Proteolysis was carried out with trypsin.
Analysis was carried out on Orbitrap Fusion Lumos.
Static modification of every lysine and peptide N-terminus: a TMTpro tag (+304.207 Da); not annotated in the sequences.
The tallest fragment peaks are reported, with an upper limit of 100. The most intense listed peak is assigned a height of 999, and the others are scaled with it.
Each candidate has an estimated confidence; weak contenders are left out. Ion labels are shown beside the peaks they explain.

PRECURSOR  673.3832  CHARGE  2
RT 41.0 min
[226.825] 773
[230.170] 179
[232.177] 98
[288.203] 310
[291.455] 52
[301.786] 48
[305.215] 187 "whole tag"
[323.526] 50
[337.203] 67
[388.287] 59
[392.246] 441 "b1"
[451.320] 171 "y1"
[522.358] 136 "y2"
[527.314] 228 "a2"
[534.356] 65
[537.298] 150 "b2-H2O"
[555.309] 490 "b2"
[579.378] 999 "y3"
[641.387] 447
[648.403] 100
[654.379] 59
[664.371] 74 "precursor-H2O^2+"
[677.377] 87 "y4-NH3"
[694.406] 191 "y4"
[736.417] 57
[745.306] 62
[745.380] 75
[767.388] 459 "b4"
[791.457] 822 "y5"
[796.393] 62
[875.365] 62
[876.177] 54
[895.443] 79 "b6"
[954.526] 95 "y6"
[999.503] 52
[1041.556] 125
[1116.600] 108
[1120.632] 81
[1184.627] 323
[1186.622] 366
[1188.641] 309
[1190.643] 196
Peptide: SYPN[Deamidated]GAK
Estimated probability: 0.99
Other candidates: none
Modified residues: deamidation on N4; Formula: C48[13C]14H98N10[15N]4O18; Calculated mass: 1344.7535 Da; Intensity explained: 52%; Cleavages seen: 6 of 6; Organism: Bdellovibrio bacteriovorus; Neutral mass: 1344.752 Da